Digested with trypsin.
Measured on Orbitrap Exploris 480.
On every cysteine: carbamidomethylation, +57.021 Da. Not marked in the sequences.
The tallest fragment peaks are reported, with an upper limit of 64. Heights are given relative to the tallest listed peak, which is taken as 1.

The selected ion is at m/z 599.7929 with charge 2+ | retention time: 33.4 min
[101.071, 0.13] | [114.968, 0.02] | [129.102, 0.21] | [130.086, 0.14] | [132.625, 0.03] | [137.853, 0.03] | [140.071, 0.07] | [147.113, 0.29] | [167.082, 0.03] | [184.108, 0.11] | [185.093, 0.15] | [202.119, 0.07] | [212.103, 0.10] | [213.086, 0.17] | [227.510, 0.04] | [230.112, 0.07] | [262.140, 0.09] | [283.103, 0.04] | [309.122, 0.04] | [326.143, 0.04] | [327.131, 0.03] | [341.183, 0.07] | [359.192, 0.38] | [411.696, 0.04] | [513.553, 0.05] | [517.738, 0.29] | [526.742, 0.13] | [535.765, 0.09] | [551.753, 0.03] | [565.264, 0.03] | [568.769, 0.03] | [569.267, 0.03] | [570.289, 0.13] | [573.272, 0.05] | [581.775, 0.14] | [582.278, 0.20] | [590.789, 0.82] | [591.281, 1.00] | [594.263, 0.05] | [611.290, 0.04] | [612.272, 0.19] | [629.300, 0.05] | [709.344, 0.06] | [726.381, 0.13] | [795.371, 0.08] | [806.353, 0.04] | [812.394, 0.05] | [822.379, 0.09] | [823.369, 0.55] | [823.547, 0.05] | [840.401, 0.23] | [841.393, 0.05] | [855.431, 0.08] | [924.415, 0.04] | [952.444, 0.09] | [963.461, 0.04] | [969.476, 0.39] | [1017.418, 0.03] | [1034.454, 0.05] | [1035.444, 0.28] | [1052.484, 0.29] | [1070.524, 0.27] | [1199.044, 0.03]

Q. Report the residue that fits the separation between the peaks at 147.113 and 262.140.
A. Delta = 115.027; match: aspartate (D) (residue mass 115.027).

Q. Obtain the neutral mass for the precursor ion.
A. Subtract 1.00728 from the m/z and multiply the result by 2: 1197.571 Da.

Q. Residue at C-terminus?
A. The residue is lysine (K).

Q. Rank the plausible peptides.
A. QTNERPNPDK (0.99)

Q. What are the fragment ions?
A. 101.07 = a1 | 129.10 = y1-H2O | 130.09 = y1-NH3 | 147.11 = y1 | 202.12 = a2 | 212.10 = b2-H2O | 213.09 = b2-NH3 | 230.11 = b2 | 262.14 = y2 | 326.14 = b3-H2O | 327.13 = b3-NH3 | 341.18 = y3-H2O | 359.19 = y3 | 411.70 = b7-H2O++ | 517.74 = b9-H2O++ | 526.74 = b9++ | 535.77 = y9++ | 570.29 = y5 | 590.79 = precursor-H2O++ | 591.28 = precursor-NH3++ | 611.29 = b5-H2O | 612.27 = b5-NH3 | 629.30 = b5 | 822.38 = b7-H2O | 823.37 = b7-NH3 | 840.40 = b7 | 855.43 = y7 | 952.44 = y8-NH3 | 969.48 = y8 | 1035.44 = b9-NH3 | 1052.48 = b9 | 1070.52 = y9

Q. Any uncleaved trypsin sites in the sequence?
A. None present.

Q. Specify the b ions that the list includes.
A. b2, b5, b7 and b9.